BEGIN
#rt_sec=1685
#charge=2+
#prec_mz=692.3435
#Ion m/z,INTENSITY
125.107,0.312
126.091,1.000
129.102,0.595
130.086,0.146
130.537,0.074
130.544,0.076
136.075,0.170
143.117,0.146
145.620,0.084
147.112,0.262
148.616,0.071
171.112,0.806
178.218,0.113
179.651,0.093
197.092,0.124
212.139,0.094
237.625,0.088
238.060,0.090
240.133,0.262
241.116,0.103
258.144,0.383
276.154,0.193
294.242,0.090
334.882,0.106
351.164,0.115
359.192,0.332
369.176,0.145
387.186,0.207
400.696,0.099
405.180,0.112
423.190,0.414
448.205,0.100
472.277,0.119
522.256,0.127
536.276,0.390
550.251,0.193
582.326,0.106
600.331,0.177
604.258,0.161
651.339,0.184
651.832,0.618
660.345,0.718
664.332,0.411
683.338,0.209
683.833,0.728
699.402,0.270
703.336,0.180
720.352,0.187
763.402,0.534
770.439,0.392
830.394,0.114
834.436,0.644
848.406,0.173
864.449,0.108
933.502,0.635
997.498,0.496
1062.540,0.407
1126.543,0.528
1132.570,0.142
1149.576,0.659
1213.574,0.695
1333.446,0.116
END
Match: [+42.0106]-KSEYAVQLM[+15.9949]EK
Match confidence: probable, 90%
Bond coverage: 10 of 10
Protein match: Small ribosomal subunit protein uS4 (rpsD, A5FN16)
Protein positions: 45-55
Observed mass: 1382.672 Da
Order not fixed by the main ion series: none
Annotation: y1-H2O 129.102 | y1-NH3 130.086 | immonium Y 136.075 | a1 143.117 | y1 147.112 | b1 171.112 | b2-H2O 240.133 | b2-NH3 241.116 | b2 258.144 | y2 276.154 | a3 359.192 | b3-H2O 369.176 | b3 387.186 | y3-H2O 405.180 | y3 423.190 | y4-CH4SO 472.277 | a4 522.256 | y4 536.276 | b4 550.251 | y5-CH4SO 600.331 | b5-NH3 604.258 | precursor-CH4SO(2+) 660.345 | y5 664.332 | precursor-H2O(2+) 683.338 | precursor-NH3(2+) 683.833 | y6-CH4SO 699.402 | b6 720.352 | y6 763.402 | y7-CH4SO 770.439 | b7-H2O 830.394 | y7 834.436 | b7 848.406 | y8-CH4SO 933.502 | y8 997.498 | y9-CH4SO 1062.540 | y9 1126.543 | y10-CH4SO 1149.576 | y10 1213.574

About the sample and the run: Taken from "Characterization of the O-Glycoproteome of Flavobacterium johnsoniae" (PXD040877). Species sampled: Flavobacterium johnsoniae UW101. Recorded for this sample: strain: UW101; extract: SDS-PAGE gel bands, trypsin digest. The protein sample was treated with trypsin for digestion. The data come from Orbitrap Fusion Lumos.